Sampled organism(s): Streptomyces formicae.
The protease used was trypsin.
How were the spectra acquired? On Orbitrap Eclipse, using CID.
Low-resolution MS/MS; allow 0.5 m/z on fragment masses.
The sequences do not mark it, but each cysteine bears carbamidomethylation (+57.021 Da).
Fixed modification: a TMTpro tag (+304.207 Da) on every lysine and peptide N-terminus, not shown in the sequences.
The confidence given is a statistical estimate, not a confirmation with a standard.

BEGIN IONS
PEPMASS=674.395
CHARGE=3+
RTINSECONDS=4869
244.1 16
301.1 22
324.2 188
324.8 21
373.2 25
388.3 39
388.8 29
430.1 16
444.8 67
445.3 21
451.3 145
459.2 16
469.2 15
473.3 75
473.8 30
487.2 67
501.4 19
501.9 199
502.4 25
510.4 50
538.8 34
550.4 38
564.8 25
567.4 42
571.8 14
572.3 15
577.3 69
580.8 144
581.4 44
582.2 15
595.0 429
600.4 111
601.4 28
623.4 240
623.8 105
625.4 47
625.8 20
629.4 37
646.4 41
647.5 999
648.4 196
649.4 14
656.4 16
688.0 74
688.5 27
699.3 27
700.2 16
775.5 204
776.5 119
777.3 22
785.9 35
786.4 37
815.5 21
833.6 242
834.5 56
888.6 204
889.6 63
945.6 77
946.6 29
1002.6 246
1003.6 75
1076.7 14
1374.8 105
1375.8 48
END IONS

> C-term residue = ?
Lysine, K.

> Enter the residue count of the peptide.
15 residues long.

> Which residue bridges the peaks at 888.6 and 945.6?
A difference of 57.0 is observed; it matches glycine (G), residue mass 57.0.

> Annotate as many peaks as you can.
451.3 [y1 +K] | 550.4 [y2 +V] | 647.5 [y3 +P] | 324.2 [y3(2+)] | 776.5 [y4 +E] | 833.6 [y5 +G] | 510.4 [y6(2+) +W] | 1076.7 [y7 +G] | 538.8 [y7(2+)] | 567.4 [y8(2+) +G] | 577.3 [b4] | 775.5 [b6 +VV] | 888.6 [b7 +L] | 444.8 [b7(2+)] | 945.6 [b8 +G] | 473.3 [b8(2+)] | 1002.6 [b9 +G] | 501.9 [b9(2+)] | 595.0 [b10(2+) +W] | 623.4 [b11(2+) +G] | 1374.8 [b12 +E] | 688.0 [b12(2+)] | 785.9 [b14(2+) +PV] | 629.4 [y3-H2O] | 777.3 [y4 13C] | 834.5 [y5 13C] | 889.6 [b7 13C] | 946.6 [b8 13C] | 1003.6 [b9 13C] | 1375.8 [b12 13C]

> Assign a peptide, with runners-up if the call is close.
SGGAVVLGGWGEPVK
Estimated confidence: firm

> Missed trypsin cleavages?
None.

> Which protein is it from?
Methyltransferase (KY5_6657, A0A291QJQ8), residues 132 to 146.